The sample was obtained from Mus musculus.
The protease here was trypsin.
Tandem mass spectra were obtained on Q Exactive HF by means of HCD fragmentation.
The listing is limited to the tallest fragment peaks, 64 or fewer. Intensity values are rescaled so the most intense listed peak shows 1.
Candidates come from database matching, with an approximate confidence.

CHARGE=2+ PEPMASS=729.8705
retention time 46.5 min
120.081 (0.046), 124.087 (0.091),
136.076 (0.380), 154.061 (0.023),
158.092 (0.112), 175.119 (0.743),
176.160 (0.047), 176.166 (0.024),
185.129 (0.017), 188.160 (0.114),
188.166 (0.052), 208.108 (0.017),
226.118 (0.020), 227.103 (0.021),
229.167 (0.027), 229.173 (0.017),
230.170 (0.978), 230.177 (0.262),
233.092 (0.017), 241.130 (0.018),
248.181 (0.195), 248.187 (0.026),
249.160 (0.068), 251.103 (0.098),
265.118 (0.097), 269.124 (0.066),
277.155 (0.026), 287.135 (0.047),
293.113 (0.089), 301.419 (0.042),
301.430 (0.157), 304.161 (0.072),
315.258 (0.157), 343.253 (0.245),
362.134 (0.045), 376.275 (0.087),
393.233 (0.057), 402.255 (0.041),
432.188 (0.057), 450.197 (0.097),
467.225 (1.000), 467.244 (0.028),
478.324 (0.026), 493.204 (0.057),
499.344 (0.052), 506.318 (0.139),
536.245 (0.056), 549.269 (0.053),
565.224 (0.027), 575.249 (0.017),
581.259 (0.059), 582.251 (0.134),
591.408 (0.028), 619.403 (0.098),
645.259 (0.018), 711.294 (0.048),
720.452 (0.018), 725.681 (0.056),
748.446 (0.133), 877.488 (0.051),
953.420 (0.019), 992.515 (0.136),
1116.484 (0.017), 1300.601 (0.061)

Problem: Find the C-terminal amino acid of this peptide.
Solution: R = arginine.

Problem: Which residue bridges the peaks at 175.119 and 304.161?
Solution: Measured gap 129.042 versus residue mass 129.043: a match to glutamate (E).

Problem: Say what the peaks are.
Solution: y1 +R = 175.119, y2 +E = 304.161, y3 +Y = 467.225, y4 +N(deam) = 582.251, y5 +E = 711.294, y7 +LE = 953.420, y8 +Y = 1116.484, b1 +(tmt)-I = 343.253, b2 +Y = 506.318, b3 +L = 619.403, b4 +E = 748.446, b5 +E = 877.488, b6 +N(deam) = 992.515, y1-17 = 158.092, y2-17 = 287.135, y3-17 = 450.197, y4-17 = 565.224, a1 = 315.258, a2 = 478.324, a3 = 591.408, a4 = 720.452, internal YL-28 = 249.160, internal YE-28 = 265.118, internal YL = 277.155, internal YE = 293.113, Y immonium = 136.076, cleaved tag = 230.170

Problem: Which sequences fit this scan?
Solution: (tmt)-IYLEEN(deam)YER 0.99

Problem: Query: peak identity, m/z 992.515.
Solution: m/z 992.515 corresponds to b6, i.e. the first 6 residues (IYLEEN), charge 1+.

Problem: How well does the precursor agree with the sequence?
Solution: The error is +1.6 ppm, given a calculated m/z of 729.8693.

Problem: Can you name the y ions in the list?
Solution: y1, y2, y3, y4, y5, y7 and y8.